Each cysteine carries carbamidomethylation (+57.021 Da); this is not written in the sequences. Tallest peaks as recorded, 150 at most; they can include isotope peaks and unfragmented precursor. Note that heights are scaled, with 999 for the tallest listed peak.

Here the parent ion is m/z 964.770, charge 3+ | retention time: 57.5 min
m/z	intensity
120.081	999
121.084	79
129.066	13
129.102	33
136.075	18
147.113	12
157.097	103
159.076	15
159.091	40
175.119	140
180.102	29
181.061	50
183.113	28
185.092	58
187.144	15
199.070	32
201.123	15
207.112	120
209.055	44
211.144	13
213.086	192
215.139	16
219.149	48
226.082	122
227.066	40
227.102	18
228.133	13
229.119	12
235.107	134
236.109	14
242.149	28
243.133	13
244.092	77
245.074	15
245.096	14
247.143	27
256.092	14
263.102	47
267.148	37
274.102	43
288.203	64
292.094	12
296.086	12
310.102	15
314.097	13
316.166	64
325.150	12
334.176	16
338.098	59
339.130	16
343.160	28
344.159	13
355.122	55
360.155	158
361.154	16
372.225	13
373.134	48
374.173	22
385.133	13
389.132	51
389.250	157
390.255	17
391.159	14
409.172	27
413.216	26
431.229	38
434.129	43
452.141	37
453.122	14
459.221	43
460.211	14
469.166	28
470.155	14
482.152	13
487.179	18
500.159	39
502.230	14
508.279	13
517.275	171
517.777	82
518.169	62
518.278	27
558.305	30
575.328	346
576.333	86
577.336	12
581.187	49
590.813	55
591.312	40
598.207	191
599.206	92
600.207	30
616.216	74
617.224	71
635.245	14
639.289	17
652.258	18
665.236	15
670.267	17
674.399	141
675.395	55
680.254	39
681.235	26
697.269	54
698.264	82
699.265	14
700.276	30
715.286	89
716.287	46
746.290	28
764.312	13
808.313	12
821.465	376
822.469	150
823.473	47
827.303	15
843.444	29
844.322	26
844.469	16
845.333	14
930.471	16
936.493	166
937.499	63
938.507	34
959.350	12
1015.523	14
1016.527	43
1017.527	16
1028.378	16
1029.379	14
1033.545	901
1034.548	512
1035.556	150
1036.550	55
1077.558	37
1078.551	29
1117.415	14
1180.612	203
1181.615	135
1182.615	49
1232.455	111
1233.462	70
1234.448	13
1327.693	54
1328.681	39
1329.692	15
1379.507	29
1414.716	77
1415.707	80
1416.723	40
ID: ENENEVEDSADFVSFFPDFVWTLR
Confidence: near certain
Modified residues: none
Theoretical neutral mass: 2891.2926 Da
Backbone bonds with an ion: 21 of 23
Protein: Guanylate-binding protein 1 (GBP1, P32455)
Location: 160-183
Taxon: Homo sapiens
Measured neutral mass: 2891.288 Da
Order not fixed by the main ion series: E1-N2, S9-A10
Labelled peaks: 175.119 y1, 288.203 y2, 389.250 y3, 575.328 y4, 674.399 y5, 821.465 y6, 936.493 y7, 1033.545 y8, 517.275 y8++, 1180.612 y9, 590.813 y9++, 1327.693 y10, 1414.716 y11, 244.092 b2, 373.134 b3, 487.179 b4, 616.216 b5, 715.286 b6, 844.322 b7, 959.350 b8, 1117.415 b10, 1232.455 b11, 1379.507 b12, 372.225 y3-NH3, 558.305 y4-NH3, 1015.523 y8-H2O, 1016.527 y8-NH3, 508.279 y8-H2O++, 226.082 b2-H2O, 227.066 b2-NH3, 355.122 b3-H2O, 469.166 b4-H2O, 470.155 b4-NH3, 598.207 b5-H2O, 697.269 b6-H2O, 698.264 b6-NH3, 827.303 b7-NH3, 1028.378 b9-H2O, 159.076 int(SA), 185.092 int(PD-CO), 187.144 int(TL-CO), 201.123 int(EV-CO), 207.112 int(SF-CO), 213.086 int(PD), 215.139 int(TL), 219.149 int(FV-CO), 229.119 int(EV), 235.107 int(SF), 245.074 int(ED), 247.143 int(FV), 256.092 int(DSA-H2O), 263.102 int(DF), 274.102 int(DSA), 316.166 int(FVS-H2O), 325.150 int(NEV-H2O), 334.176 int(FVS), 343.160 int(NEV), 360.155 int(FPD), 389.132 int(DSAD), 459.221 int(PDFV), 120.081 imm(F), 159.091 imm(W), 121.084 imm(F) 13C, 236.109 int(SF) 13C, 245.096 b2 13C, 361.154 int(FPD) 13C, 390.255 y3 13C, 517.777 y8++ 13C, 518.278 y8++ 13C2, 576.333 y4 13C, 577.336 y4 13C2, 591.312 y9++ 13C, 599.206 b5-H2O 13C, 600.207 b5-H2O 13C2, 699.265 b6-NH3 13C, 716.287 b6 13C, 822.469 y6 13C, 823.473 y6 13C2, 937.499 y7 13C, 938.507 y7 13C2, 1017.527 y8-NH3 13C, 1029.379 b9-H2O 13C, 1034.548 y8 13C, 1035.556 y8 13C2, 1181.615 y9 13C, 1182.615 y9 13C2, 1233.462 b11 13C

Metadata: Sample origin: Homo sapiens. Ions fragmented via HCD.